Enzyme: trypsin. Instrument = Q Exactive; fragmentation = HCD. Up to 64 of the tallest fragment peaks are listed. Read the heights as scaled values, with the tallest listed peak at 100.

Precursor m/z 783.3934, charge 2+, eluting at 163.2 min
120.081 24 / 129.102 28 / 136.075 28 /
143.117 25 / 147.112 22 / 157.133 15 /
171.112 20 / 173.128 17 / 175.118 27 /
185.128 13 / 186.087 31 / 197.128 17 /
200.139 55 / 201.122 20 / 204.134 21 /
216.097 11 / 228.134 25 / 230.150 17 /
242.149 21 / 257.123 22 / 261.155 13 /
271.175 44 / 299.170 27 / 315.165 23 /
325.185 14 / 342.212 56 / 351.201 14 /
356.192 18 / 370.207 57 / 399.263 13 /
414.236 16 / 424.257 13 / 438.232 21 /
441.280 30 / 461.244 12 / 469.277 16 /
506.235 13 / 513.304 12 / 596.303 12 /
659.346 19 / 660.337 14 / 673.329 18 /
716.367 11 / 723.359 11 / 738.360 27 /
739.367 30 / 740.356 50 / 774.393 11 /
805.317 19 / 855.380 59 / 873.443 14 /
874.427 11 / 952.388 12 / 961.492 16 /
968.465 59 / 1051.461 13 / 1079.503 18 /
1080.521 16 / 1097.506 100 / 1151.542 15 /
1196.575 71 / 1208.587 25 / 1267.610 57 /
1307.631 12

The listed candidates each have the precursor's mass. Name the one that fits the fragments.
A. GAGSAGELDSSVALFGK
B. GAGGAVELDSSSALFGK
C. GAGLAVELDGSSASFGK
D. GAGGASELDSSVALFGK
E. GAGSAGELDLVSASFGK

Option C. Ion matches (b and y): 4 for A, 4 for B, 15 for C, 4 for D and 6 for E.

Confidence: confident, 99%
Ions assigned: 120.081 immonium F; 129.102 y1-18; 143.117 int. GL-28; 147.112 y1; 157.133 int. LA-28; 171.112 int. GL; 185.128 int. LA; 186.087 b3; 204.134 y2; 242.149 int. AGL; 271.175 a4; 299.170 b4; 342.212 a5; 351.201 y3; 370.207 b5; 438.232 y4; 441.280 a6; 469.277 b6; 596.303 y6; 740.356 y8; 855.380 y9; 968.465 y10; 1079.503 y11-18; 1097.506 y11; 1196.575 y12; 1267.610 y13